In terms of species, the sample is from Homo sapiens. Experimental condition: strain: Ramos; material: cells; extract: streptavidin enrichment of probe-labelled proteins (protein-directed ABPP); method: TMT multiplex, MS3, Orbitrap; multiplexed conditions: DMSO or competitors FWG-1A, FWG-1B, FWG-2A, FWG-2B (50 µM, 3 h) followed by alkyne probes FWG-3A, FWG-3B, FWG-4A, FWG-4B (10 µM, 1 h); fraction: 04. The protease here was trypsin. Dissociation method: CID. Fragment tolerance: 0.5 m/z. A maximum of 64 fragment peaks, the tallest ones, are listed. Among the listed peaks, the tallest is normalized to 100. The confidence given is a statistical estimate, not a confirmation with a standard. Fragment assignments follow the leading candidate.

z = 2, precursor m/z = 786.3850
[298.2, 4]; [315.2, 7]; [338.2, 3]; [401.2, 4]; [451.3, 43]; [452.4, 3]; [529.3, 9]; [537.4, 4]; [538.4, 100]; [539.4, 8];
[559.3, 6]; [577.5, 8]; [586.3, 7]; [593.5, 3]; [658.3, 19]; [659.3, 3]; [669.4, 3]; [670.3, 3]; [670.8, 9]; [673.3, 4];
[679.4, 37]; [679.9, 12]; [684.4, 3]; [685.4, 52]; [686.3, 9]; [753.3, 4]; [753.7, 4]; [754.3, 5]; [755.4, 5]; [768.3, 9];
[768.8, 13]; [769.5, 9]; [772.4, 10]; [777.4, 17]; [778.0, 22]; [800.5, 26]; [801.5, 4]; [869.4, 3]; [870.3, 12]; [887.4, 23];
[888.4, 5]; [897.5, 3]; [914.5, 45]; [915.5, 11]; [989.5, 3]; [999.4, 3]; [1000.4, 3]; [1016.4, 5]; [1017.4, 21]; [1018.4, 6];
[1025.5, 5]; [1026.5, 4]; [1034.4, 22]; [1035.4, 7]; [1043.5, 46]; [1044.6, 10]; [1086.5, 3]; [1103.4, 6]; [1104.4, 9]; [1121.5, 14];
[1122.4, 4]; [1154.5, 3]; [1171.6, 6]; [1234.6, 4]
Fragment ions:
mz,ion
451.3,y1
538.4,y2
685.4,y3
800.5,y4
914.5,y5
1043.5,y6
1171.6,y7
586.3,y7^2+
679.4,y8^2+
401.2,b3
529.3,b4
658.3,b5
772.4,b6
887.4,b7
1034.4,b8
1121.5,b9
897.5,y5-NH3
1025.5,y6-H2O
1154.5,y7-NH3
754.3,b6-H2O
869.4,b7-H2O
870.3,b7-NH3
1016.4,b8-H2O
1017.4,b8-NH3
1103.4,b9-H2O
1104.4,b9-NH3
777.4,prec-H2O^2+
452.4,y1 M+1
539.4,y2 M+1
659.3,b5 M+1
686.3,y3 M+1
801.5,y4 M+1
888.4,b7 M+1
915.5,y5 M+1
1018.4,b8-NH3 M+1
1035.4,b8 M+1
1044.6,y6 M+1
1122.4,b9 M+1
Top hit: VDWQENDFSK[TMTpro] [99%]
PTMs: a TMTpro tag on K10; Share of listed intensity explained: 80%; Cleavages seen: 8 of 9; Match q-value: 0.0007; Protein: Acetyl-CoA carboxylase 1 (ACACA, Q13085); Observed mass: 1570.755 Da; Order not shown by the fragments: V1-D2